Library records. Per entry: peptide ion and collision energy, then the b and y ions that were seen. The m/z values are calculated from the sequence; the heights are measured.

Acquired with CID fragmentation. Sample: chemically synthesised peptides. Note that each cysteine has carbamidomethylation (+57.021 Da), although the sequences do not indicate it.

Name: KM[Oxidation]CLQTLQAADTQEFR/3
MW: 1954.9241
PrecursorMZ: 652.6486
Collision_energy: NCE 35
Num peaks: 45
218.588 2 b3++
226.119 3 y3++
275.130 9 b4++
276.138 11 b2
290.148 5 y4++
322.187 214 y2
339.159 17 b5++
340.672 25 y5++
389.683 87 b6++
398.185 17 y6++
433.704 43 y7++
436.168 34 b3
446.225 321 b7++
451.230 244 y3
469.222 150 y8++
510.254 404 b8++
533.252 169 y9++
545.773 999 b9++
549.252 136 b4
579.289 238 y4
581.291 880 b10++
589.794 44 y10++
638.805 338 b11++
640.318 117 y11++
677.311 154 b5
680.336 296 y5
689.329 292 b12++
704.347 39 y12++
753.358 352 b13++
778.359 288 b6
795.363 797 y6
817.879 495 b14++
840.904 22 y14++
866.400 612 y7
891.413 674 b15++
891.443 674 b7
914.422 21 y15++
937.437 444 y8
1019.501 135 b8
1065.496 325 y9
1090.538 53 b9
1161.575 21 b10
1178.580 3 y10
1276.602 2 b11
1279.628 10 y11

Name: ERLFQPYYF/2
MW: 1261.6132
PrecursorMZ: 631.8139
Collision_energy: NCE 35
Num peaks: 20
273.655 1 b4++
286.151 8 b2
329.150 158 y2
337.685 2 b5++
386.211 10 b6++
399.235 7 b3
467.743 60 b7++
492.213 10 y3
546.303 62 b4
549.274 999 b8++
567.293 4 y8++
589.266 562 y4
674.362 589 b5
717.324 40 y5
771.415 8 b6
864.393 9 y6
934.478 223 b7
977.477 11 y7
1097.542 93 b8
1133.578 1 y8

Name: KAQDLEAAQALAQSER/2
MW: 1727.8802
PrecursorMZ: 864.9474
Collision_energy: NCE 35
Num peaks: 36
304.162 18 y2
328.198 53 b3
391.194 113 y3
414.217 2 b8++
443.225 182 b4
478.246 4 b9++
487.257 5 y9++
519.252 160 y4
556.309 119 b5
570.306 10 b11++
587.297 3 y11++
590.289 504 y5
685.352 214 b6
701.352 4 y13++
703.373 352 y6
713.370 8 b14++
756.389 266 b7
765.381 19 y14++
774.410 545 y7
800.900 67 y15++
827.426 245 b8
902.469 542 y8
955.484 201 b9
973.506 695 y9
1026.521 174 b10
1044.543 999 y10
1139.605 288 b11
1173.586 707 y11
1210.643 155 b12
1286.670 613 y12
1338.701 109 b13
1401.697 236 y13
1425.733 23 b14
1529.755 65 y14
1554.776 66 b15
1600.792 112 y15

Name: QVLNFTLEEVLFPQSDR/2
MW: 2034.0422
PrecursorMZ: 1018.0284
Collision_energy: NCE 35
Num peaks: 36
290.146 2 y2
341.218 6 b3
377.178 13 y3
455.261 5 b4
481.259 1 y8++
505.237 9 y4
602.289 999 y5
602.330 999 b5
610.301 1 y10++
666.843 2 y11++
703.377 10 b6
717.367 3 y12++
749.358 768 y6
790.901 2 y13++
816.461 21 b7
862.442 248 y7
904.465 6 y15++
945.504 26 b8
953.999 36 y16++
961.510 89 y8
1074.547 39 b9
1090.553 79 y9
1173.615 131 b10
1219.595 102 y10
1286.699 286 b11
1332.679 44 y11
1433.727 367 y12
1433.767 367 b12
1530.820 3 b13
1580.796 21 y13
1658.879 7 b14
1694.838 19 y14
1745.911 3 b15
1807.922 14 y15
1860.938 4 b16
1906.991 1 y16

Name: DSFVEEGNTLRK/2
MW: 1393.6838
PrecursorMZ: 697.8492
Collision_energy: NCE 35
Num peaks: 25
203.066 4 b2
303.214 62 y2
350.135 161 b3
409.230 14 y7++
416.298 61 y3
449.203 127 b4
473.751 89 y8++
517.346 83 y4
523.285 219 y9++
578.246 67 b5
596.820 333 y10++
624.796 16 b11++
631.389 118 y5
640.336 999 y11++
688.410 832 y6
707.288 27 b6
764.310 17 b7
817.453 535 y7
878.353 15 b8
946.495 920 y8
979.400 24 b9
1045.564 187 y9
1092.484 12 b10
1192.632 13 y10
1248.585 116 b11

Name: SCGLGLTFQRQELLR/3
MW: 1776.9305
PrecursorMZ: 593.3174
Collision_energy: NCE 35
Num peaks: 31
175.119 4 y1
201.147 1 y3++
248.070 82 b2
288.203 6 y2
305.091 55 b3
329.698 1 y5++
401.287 16 y3
407.748 13 y6++
418.175 45 b4
471.778 12 y7++
475.197 8 b5
530.330 7 y4
545.312 42 y8++
588.281 1 b6
595.836 1 y9++
624.811 2 b11++
652.378 58 y10++
658.388 9 y5
680.888 253 y11++
689.329 9 b7
689.333 9 b12++
737.430 81 y12++
745.875 3 b13++
765.941 999 y13++
802.417 1 b14++
814.489 2 y6
836.397 6 b8
845.956 13 y14++
942.548 3 y7
964.456 2 b9
1089.616 1 y8

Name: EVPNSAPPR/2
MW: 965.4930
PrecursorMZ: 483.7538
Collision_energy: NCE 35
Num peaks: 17
175.119 4 y1
229.118 35 b2
264.150 1 y5++
272.172 5 y2
326.171 1 b3
369.698 999 y7++
419.233 2 y8++
440.214 30 b4
440.262 30 y4
527.246 20 b5
527.294 20 y5
598.283 57 b6
641.337 6 y6
695.336 1 b7
738.389 120 y7
792.389 2 b8
837.458 1 y8

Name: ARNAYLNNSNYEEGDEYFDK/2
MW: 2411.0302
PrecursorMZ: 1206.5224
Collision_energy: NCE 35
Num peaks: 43
342.188 5 b3
409.208 195 y3
413.226 94 b4
559.771 14 b10++
572.271 291 y4
576.289 352 b5
641.302 49 b11++
689.373 361 b6
701.314 836 y5
748.297 18 y12++
798.856 41 b14++
803.416 335 b7
805.318 37 y13++
816.341 108 y6
856.369 101 b15++
862.340 36 y14++
873.362 671 y7
917.459 308 b8
920.890 84 b16++
1000.413 76 y16++
1002.405 403 y8
1002.422 403 b17++
1004.491 294 b9
1035.932 8 y17++
1075.956 134 b18++
1092.953 7 y18++
1118.534 485 b10
1131.448 461 y9
1133.470 269 b19++
1171.004 141 y19++
1281.597 377 b11
1294.511 185 y10
1408.554 122 y11
1410.640 726 b12
1495.586 178 y12
1539.682 713 b13
1596.704 57 b14
1609.629 114 y13
1711.731 999 b15
1723.672 169 y14
1836.756 146 y15
1840.773 352 b16
1999.819 4 y16

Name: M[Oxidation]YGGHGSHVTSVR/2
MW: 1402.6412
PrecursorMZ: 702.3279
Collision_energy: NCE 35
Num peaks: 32
274.187 40 y2
310.118 7 b6++
311.106 83 b2
361.219 195 y3
368.127 51 b3
393.217 3 y7++
421.728 15 y8++
425.149 26 b4
462.267 607 y4
490.257 317 y9++
518.768 100 y10++
522.222 14 b10++
547.279 842 y11++
561.336 308 y5
562.208 380 b5
565.738 35 b11++
615.272 69 b12++
619.229 120 b6
628.810 274 y12++
698.394 84 y6
706.261 4 b7
785.426 301 y7
842.448 999 y8
843.320 567 b8
942.389 288 b9
979.507 262 y9
1036.528 176 y10
1043.436 108 b10
1093.550 267 y11
1130.468 16 b11
1229.537 127 b12
1256.613 26 y12

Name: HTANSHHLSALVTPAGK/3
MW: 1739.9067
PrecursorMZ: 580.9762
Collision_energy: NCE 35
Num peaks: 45
204.134 36 y2
212.601 2 b4++
237.140 4 y5++
239.114 112 b2
256.117 8 b5++
275.171 32 y3
310.151 13 b3
324.646 17 b6++
343.216 26 y7++
372.224 302 y4
393.176 710 b7++
422.250 16 y9++
424.194 15 b4
449.718 617 b8++
473.272 240 y5
478.792 12 y10++
493.234 158 b9++
511.226 128 b5
528.752 280 b10++
547.322 620 y11++
572.340 739 y6
585.294 32 b11++
615.851 49 y12++
634.828 216 b12++
648.285 311 b6
659.367 60 y13++
685.352 412 b13++
685.424 412 y7
716.389 76 y14++
733.879 25 b14++
751.907 686 y15++
756.461 278 y8
769.397 90 b15++
785.344 86 b7
797.908 85 b16++
802.431 569 y16++
843.493 999 y9
898.428 21 b8
956.578 417 y10
985.460 2 b9
1056.497 2 b10
1093.636 22 y11
1169.581 7 b11
1268.649 10 b12
1369.697 3 b13

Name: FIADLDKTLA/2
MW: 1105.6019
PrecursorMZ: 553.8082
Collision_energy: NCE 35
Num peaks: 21
203.139 83 y2
261.160 418 b2
304.187 5 y3
332.197 91 b3
402.219 9 b7++
423.732 17 y8++
432.282 74 y4
447.224 126 b4
452.742 111 b8++
480.274 87 y9++
509.284 834 b9++
547.309 210 y5
560.308 31 b5
660.393 93 y6
675.335 181 b6
775.420 160 y7
803.430 77 b7
846.457 999 y8
904.477 504 b8
959.541 13 y9
1017.562 137 b9

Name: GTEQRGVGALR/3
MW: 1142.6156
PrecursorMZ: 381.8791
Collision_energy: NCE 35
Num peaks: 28
159.076 178 b2
175.119 8 y1
180.124 2 y3++
208.634 42 y4++
258.169 37 y5++
286.643 46 b5++
286.679 46 y6++
288.119 56 b3
288.203 56 y2
315.154 20 b6++
359.240 39 y3
364.688 699 b7++
364.730 699 y7++
393.199 8 b8++
416.178 893 b4
416.262 893 y4
428.717 248 b9++
428.759 248 y8++
485.259 49 b10++
493.281 999 y9++
515.330 35 y5
543.804 14 y10++
572.279 56 b5
572.352 56 y6
629.300 21 b6
728.369 18 b7
728.453 18 y7
785.390 1 b8

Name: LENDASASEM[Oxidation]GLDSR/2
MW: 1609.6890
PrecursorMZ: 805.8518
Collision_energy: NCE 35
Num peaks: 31
243.134 35 b2
262.151 225 y2
357.177 36 b3
377.178 221 y3
412.184 41 y7++
472.204 134 b4
490.262 35 y4
491.219 7 y9++
543.241 165 b5
547.283 325 y5
570.253 23 y11++
627.767 6 y12++
630.273 142 b6
684.788 300 y13++
694.319 292 y6
701.310 131 b7
749.310 31 y14++
788.342 213 b8
823.361 268 y7
910.393 999 y8
917.385 88 b9
981.431 626 y9
1064.420 89 b10
1068.463 868 y10
1121.442 38 b11
1139.500 250 y11
1234.526 161 b12
1254.527 96 y12
1349.553 218 b13
1368.570 85 y13
1436.585 30 b14